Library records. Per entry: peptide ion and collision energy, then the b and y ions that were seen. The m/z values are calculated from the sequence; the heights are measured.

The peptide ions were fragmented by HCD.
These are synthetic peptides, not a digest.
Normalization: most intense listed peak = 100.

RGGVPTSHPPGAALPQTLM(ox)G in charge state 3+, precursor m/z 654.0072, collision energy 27
223.075	43	y2
336.159	13	y3
437.206	2	y4
593.310	13	b13^2+
649.852	100	b14^2+
653.335	35	y13^2+
662.318	14	y6
762.408	27	b16^2+
792.411	16	b8
812.931	30	b17^2+
869.473	25	b18^2+
1298.696	6	b14

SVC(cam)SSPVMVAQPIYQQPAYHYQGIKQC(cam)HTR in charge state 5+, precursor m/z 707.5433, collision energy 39
175.119	51	y1
187.108	44	b2
207.116	7	y3^2+
276.167	26	y2
347.138	34	b3
351.161	3	y5^2+
413.226	27	y3
415.208	26	y6^2+
434.170	8	b4
476.570	4	y11^3+
500.261	8	y8^2+
521.202	16	b5
573.256	37	y4
586.955	9	y14^3+
618.255	8	b6
645.822	29	y10^2+
672.327	4	y16^3+
701.315	49	y5
714.352	45	y11^2+
717.324	41	b7
795.883	17	y12^2+
829.410	45	y6
831.402	23	y13^2+
848.364	27	b8
879.928	100	y14^2+
942.494	11	y7
947.432	5	b9
999.515	77	y8
1007.987	4	y16^2+
1089.519	26	y17^2+
1127.574	51	y9
1194.587	5	y19^2+
1290.637	62	y10
1427.696	24	y11
1590.759	6	y12
1758.849	14	y14

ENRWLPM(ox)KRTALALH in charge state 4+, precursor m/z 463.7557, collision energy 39
156.077	100	y1
244.093	1	b2
269.161	9	y2
340.198	4	y3
385.222	2	y10^3+
400.194	30	b3
453.282	1	y4
455.285	4	y8^2+
528.803	1	y9^2+
574.991	1	y14^3+
577.329	5	y10^2+
586.273	16	b4
625.367	1	y6
699.357	5	b5
700.367	2	b11^2+
909.563	2	y8

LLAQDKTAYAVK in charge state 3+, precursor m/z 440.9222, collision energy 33
147.113	64	y1
159.113	4	y3^2+
227.175	22	b2
246.181	22	y2
317.218	14	y3
390.734	6	y7^2+
448.248	9	y8^2+
480.282	11	y4
512.277	17	y9^2+
541.298	4	b5
547.796	100	y10^2+
551.319	14	y5
604.338	57	y11^2+
652.366	29	y6
780.461	17	y7
895.488	42	y8
1023.547	7	y9

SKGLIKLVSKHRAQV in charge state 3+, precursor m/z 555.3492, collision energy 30
118.086	46	y1
137.081	12	b3^2+
216.134	18	b2
305.675	9	y5^2+
473.283	6	y4
527.853	3	b10^2+
583.362	8	y10^2+
610.342	17	y5
639.904	13	y11^2+
696.446	6	y12^2+
724.957	100	y13^2+
738.437	4	y6
825.469	11	y7
839.571	5	b8
924.537	5	y8

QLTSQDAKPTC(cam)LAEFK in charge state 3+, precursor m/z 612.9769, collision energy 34
147.113	27	y1
242.150	9	b2
294.181	44	y2
343.198	3	b3
423.224	5	y3
483.242	23	y8^2+
494.261	11	y4
547.289	9	y9^2+
640.321	13	y11^2+
704.350	8	y12^2+
747.867	14	y13^2+
767.376	14	y6
798.390	28	y14^2+
868.423	14	y7
965.476	100	y8
1093.571	4	y9
1279.635	3	y11

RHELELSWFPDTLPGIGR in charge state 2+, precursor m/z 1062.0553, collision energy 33
175.119	21	y1
232.140	3	y2
294.167	4	b2
402.246	3	y4
423.210	9	b3
499.299	21	y5
612.383	4	y6
665.337	16	b5
713.430	100	y7
925.510	17	y9
984.005	3	y17^2+
1051.532	8	b8
1072.579	7	y10
1198.600	15	b9
1258.658	3	y11
1345.690	4	y12
1410.680	45	b11
1458.774	4	y13
1624.812	8	b13
1700.901	3	y15

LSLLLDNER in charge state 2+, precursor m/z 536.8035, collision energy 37
175.119	23	y1
201.123	34	b2
304.162	4	y2
314.207	16	b3
323.661	1	y5^2+
380.203	1	y6^2+
418.204	57	y3
427.292	2	b4
436.745	1	y7^2+
533.231	43	y4
540.376	1	b5
646.315	100	y5
759.400	66	y6
872.484	29	y7
959.516	29	y8

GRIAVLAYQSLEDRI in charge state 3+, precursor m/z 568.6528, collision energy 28
132.102	6	y1
249.163	2	b5^2+
288.203	6	y2
305.705	4	b6^2+
323.182	4	y5^2+
341.224	12	b7^2+
366.698	2	y6^2+
398.251	3	b4
403.230	12	y3
422.756	10	b8^2+
430.727	4	y7^2+
486.785	3	b9^2+
497.319	16	b5
512.259	5	y8^2+
530.301	6	b10^2+
532.273	37	y4
610.404	31	b6
645.357	28	y5
681.441	100	b7
732.389	92	y6
786.928	4	b14^2+
844.504	29	b8
860.447	29	y7
972.562	7	b9
1023.511	10	y8
1059.595	2	b10
1094.548	4	y9

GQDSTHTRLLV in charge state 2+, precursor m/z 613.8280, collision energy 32
118.086	9	y1
186.087	57	b2
231.170	12	y2
301.114	24	b3
369.735	20	y6^2+
388.146	4	b4
420.259	8	y7^2+
442.204	89	b8^2+
463.775	20	y8^2+
498.746	84	b9^2+
500.355	29	y4
521.288	39	y9^2+
555.289	65	b10^2+
585.317	4	y10^2+
601.403	69	y5
626.253	12	b6
727.301	7	b7
738.462	77	y6
839.510	43	y7
883.402	11	b8
926.542	60	y8
996.486	12	b9
1041.569	100	y9
1109.570	5	b10

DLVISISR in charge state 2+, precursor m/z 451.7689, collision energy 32
175.119	8	y1
229.118	69	b2
262.151	4	y2
288.179	1	y5^2+
328.187	17	b3
337.713	1	y6^2+
375.235	7	y3
441.271	1	b4
462.267	68	y4
528.303	1	b5
575.351	100	y5
674.420	49	y6